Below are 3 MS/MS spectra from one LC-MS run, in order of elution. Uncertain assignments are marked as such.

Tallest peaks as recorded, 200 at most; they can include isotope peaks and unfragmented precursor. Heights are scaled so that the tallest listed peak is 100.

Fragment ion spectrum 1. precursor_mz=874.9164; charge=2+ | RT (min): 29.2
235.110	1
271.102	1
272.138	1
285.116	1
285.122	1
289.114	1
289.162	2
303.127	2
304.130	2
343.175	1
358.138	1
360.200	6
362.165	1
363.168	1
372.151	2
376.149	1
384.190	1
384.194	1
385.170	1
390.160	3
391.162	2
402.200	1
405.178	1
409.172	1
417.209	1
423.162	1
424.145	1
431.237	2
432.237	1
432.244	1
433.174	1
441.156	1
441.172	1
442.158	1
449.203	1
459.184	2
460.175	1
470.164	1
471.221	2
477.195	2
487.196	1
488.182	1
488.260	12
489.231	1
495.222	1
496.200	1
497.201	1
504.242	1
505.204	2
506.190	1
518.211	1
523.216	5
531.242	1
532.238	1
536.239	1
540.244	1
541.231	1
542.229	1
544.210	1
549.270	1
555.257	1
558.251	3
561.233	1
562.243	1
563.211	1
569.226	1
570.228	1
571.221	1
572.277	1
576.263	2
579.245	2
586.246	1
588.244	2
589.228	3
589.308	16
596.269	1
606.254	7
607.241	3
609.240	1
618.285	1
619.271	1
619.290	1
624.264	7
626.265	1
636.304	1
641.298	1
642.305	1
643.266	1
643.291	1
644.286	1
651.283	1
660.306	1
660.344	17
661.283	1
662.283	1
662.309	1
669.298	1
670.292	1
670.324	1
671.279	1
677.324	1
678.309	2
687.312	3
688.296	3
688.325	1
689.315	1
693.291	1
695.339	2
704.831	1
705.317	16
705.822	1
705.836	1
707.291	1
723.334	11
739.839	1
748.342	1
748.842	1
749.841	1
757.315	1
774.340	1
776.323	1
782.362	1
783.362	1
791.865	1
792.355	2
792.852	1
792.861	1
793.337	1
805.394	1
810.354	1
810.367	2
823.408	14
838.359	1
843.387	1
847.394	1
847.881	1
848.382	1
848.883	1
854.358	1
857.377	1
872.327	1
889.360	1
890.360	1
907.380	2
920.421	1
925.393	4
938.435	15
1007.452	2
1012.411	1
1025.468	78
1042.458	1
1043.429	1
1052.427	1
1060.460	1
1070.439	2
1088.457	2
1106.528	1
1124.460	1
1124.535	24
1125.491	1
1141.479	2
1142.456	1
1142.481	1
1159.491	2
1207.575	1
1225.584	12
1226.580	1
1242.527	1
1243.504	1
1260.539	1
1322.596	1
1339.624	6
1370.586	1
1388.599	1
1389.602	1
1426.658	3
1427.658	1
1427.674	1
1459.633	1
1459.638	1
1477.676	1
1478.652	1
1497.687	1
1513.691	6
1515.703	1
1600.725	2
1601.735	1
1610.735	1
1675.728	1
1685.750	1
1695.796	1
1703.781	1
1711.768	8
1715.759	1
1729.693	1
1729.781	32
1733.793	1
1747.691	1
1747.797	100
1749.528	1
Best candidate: none found
Observed mass: 1747.818 Da

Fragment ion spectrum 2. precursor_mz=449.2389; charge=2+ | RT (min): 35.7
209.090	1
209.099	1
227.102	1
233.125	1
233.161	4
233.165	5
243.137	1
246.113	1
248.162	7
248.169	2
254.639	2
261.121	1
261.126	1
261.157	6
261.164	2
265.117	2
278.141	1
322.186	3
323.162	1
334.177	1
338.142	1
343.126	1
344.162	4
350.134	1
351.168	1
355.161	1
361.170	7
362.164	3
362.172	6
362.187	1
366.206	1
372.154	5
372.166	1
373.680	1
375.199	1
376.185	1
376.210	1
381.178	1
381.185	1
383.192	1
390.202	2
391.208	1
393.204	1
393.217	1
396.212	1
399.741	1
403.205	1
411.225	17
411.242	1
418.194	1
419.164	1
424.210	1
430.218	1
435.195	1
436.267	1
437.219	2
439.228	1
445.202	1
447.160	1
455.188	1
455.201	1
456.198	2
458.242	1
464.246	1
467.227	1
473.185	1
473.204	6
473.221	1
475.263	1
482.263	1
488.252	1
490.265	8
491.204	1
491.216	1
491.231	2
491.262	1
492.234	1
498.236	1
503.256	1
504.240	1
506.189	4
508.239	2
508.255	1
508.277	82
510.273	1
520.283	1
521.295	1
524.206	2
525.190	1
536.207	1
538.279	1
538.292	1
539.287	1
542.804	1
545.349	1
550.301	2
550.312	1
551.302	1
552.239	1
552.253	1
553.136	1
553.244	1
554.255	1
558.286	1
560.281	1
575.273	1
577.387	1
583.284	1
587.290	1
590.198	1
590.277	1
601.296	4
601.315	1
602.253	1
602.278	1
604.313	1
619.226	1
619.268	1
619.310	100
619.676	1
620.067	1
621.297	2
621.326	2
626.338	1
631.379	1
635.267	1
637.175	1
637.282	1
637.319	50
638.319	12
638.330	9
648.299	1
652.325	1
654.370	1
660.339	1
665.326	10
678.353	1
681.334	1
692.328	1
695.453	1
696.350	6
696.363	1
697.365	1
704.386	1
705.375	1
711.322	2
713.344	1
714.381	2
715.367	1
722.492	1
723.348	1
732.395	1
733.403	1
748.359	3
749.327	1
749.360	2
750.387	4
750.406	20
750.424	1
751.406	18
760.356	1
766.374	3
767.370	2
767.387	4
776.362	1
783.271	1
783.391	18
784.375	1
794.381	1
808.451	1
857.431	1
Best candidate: unknown
Observed mass: 896.463 Da

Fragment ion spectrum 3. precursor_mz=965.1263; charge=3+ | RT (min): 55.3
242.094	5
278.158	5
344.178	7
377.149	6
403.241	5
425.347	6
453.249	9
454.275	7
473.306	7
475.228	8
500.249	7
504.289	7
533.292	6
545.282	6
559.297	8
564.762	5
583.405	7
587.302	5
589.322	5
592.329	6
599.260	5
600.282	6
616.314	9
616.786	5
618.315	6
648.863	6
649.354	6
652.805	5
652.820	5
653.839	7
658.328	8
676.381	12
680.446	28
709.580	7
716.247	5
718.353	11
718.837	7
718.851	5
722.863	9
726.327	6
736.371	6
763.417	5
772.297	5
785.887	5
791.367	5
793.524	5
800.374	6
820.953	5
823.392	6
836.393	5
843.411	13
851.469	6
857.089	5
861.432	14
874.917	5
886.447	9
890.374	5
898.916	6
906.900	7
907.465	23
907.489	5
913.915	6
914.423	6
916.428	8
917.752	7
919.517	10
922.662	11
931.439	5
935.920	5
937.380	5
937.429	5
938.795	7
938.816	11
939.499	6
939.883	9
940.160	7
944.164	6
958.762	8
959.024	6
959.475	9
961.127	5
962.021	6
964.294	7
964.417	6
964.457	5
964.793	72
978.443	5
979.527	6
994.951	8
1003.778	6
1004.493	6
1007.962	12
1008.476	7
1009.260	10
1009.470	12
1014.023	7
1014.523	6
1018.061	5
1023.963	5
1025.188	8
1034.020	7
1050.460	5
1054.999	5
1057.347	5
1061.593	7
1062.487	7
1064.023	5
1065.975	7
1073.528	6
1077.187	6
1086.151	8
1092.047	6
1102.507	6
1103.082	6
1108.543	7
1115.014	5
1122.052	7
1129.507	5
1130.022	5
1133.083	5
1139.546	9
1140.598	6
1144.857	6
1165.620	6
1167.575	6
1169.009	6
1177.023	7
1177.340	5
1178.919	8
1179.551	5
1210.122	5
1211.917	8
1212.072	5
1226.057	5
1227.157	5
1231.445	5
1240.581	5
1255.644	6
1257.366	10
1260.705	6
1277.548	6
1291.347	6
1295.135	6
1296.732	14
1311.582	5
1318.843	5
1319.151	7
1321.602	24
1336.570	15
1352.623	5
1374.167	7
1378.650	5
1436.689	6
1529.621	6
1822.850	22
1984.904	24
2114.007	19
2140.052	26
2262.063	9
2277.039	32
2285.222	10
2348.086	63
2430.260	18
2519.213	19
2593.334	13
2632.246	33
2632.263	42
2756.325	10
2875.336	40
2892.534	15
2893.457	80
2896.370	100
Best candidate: unassigned
Observed mass: 2892.357 Da
Some peaks fit a peptide that may have been co-isolated: M(+15.99)LNGLAYVSYHTNDNLYGSSPYGALR (3+, m/z 964.79): b6 616.31, y6 676.38, y9 907.47, b16 1822.85, y19 2114.01, y21 2348.09, y24 2632.25

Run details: Organism of origin: Chryseobacterium nematophagum. Recorded for this sample: material: culture supernatant (secreted proteins); genotype: wild type; time: overnight culture; extract: TCA precipitation. Digestion enzyme: trypsin. Spectra from timsTOF HT.